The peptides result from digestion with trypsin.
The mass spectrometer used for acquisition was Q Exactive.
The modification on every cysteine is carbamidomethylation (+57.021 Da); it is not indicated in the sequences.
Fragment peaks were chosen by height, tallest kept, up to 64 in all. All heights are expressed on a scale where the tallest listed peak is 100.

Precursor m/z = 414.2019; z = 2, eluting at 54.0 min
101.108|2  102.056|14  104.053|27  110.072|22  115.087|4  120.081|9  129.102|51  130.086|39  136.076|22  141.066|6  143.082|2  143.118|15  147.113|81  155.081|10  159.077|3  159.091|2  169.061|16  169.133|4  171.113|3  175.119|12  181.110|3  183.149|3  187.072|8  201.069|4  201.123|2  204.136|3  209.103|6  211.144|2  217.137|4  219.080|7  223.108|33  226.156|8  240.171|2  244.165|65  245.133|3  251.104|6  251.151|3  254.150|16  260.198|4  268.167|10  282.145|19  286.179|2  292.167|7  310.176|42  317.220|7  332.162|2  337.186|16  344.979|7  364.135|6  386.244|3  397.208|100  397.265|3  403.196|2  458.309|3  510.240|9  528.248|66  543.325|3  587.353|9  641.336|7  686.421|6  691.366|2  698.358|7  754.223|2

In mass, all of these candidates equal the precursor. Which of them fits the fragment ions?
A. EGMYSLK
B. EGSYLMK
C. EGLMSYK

C.

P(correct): 99%
Fragment matches: y3 397.208; y1 147.113; y4 528.248; y1-18 129.102; y2 310.176; y1-17 130.086; int(SY-28) 223.108; Imm-M 104.053; Imm-Y 136.076; b3-18 282.145; b2-18 169.061; int(GL-28) 143.118; a1 102.056; y4-18 510.240; b2 187.072; y2-18 292.167; int(MS) 219.080; y6 698.358; y5 641.336; int(SY) 251.104; int(LM-28) 217.137; int(MS-18) 201.069; a2 159.077; int(GL) 171.113; int(LM) 245.133; Imm-K 101.108; int(LMS) 332.162